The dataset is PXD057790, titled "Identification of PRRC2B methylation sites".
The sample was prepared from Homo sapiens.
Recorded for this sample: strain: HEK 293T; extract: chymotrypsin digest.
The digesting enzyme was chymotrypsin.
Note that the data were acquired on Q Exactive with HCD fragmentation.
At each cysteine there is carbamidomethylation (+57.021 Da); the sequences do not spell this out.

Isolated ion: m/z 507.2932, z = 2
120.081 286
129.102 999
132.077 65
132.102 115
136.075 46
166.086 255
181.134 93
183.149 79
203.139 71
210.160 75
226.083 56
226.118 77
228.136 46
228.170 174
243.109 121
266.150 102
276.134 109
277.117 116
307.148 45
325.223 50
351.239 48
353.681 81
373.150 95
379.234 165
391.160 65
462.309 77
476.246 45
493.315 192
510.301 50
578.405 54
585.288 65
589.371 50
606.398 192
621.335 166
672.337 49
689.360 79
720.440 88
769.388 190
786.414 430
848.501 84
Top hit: KVPPAINQF
Assignment confidence: 99%
Molecular formula: C48H76N12O12; Theoretical neutral mass: 1012.5706 Da; Precursor mass error: +1.3 ppm; Explained intensity: 60%; Cleavages seen: 6 of 8; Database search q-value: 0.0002; Source protein: Large ribosomal subunit protein eL8 (RPL7A, P62424); Position in protein: 75-83
Assignments: y7 786.414, immonium F 120.081, y1 166.086, b5 493.315, b6 606.398, y7-NH3 769.388, b2 228.170, internal-PPAINQ 621.335, internal-PPAI 379.234, internal-NQ 243.109, y2-NH3 277.117, y2-H2O 276.134, internal-PPA 266.150, b7 720.440, b8 848.501, y6 689.360, b2-H2O 210.160, y3-NH3 391.160, a6 578.405, b3 325.223, b6-NH3 589.371, y6-NH3 672.337, internal-IN 228.136